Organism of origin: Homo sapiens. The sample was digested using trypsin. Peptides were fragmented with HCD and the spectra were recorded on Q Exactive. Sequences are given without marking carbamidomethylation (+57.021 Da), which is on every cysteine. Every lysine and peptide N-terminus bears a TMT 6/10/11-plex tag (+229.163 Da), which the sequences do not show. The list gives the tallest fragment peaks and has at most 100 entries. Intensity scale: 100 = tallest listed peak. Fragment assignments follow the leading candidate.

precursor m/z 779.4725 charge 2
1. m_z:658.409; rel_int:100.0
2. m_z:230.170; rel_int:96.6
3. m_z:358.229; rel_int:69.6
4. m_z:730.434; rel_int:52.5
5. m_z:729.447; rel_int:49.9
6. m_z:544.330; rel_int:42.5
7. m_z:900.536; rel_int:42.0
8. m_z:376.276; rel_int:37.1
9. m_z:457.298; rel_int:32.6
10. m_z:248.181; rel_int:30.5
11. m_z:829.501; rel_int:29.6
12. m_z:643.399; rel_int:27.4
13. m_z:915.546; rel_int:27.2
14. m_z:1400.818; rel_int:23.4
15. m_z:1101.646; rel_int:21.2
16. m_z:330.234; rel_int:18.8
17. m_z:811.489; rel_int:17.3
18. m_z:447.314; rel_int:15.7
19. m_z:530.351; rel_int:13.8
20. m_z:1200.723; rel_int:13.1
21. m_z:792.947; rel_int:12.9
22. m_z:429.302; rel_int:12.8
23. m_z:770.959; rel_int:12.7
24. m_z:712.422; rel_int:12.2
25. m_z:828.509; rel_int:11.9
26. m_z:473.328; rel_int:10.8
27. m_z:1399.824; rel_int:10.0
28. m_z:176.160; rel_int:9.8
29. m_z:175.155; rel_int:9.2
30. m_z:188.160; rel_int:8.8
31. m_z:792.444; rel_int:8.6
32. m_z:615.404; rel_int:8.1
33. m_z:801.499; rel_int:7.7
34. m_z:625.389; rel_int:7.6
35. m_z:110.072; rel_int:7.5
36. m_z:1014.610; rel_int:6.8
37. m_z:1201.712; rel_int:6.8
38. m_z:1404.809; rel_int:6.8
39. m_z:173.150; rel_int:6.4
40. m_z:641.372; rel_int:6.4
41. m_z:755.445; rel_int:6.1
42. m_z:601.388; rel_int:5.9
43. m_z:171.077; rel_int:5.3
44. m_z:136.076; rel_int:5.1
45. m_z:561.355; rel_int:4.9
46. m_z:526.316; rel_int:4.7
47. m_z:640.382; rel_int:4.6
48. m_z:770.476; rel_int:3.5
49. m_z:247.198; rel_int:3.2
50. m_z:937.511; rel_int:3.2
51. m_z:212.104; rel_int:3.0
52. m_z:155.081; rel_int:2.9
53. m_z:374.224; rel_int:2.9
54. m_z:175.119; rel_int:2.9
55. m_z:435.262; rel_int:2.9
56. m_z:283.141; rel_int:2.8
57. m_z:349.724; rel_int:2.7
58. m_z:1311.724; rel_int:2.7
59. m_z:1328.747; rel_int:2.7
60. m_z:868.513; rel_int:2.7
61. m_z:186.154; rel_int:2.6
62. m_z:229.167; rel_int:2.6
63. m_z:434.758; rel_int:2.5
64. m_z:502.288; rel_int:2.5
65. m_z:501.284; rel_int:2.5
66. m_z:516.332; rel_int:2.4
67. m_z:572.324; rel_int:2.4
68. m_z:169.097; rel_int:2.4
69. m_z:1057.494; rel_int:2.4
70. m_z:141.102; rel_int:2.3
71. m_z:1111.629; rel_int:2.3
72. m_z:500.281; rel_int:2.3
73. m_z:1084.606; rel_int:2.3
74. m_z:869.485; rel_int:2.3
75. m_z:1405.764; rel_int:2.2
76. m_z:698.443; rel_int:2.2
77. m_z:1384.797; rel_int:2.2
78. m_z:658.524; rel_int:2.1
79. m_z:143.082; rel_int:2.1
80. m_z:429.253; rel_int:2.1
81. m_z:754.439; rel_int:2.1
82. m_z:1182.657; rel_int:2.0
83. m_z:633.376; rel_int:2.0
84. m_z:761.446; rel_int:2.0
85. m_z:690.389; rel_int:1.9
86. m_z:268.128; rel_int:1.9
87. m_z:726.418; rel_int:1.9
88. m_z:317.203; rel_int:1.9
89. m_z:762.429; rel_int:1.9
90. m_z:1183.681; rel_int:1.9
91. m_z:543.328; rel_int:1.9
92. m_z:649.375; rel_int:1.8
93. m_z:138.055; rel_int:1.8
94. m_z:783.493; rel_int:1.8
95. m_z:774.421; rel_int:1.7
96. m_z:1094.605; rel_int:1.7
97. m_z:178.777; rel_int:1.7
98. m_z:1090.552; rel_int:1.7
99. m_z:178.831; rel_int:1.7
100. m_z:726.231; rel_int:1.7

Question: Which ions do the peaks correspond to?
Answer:
mz,ion
141.102,int(AP-CO)
169.097,int(AP)
212.104,int(PN)
230.170,tag ion
283.141,int(APN)
330.234,a1+
358.229,b1+
376.276,y1+
429.302,a2+
447.314,y2+
457.298,b2+
516.332,a3+
526.316,b3-H2O+
544.330,b3+
561.355,y3+
615.404,a4+
625.389,b4-H2O+
643.399,b4+
658.409,y4+
712.422,b5-H2O+
729.447,y5+
730.434,b5+
770.959,parent-NH3++
801.499,a6+
811.489,b6-H2O+
828.509,y6+
829.501,b6+
900.536,b7+
915.546,y7+
1014.610,y8+
1094.605,b9-NH3+
1101.646,y9+
1111.629,b9+
1183.681,y10-NH3+
1200.723,y10+

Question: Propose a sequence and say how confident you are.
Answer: QVSVSVAPNAK
Est. probability: 99%

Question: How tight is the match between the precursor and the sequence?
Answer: The calculated m/z comes out at 779.4719, for an error of +0.8 ppm.

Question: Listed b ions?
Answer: b1, b2, b3, b4, b5, b6, b7 and b9.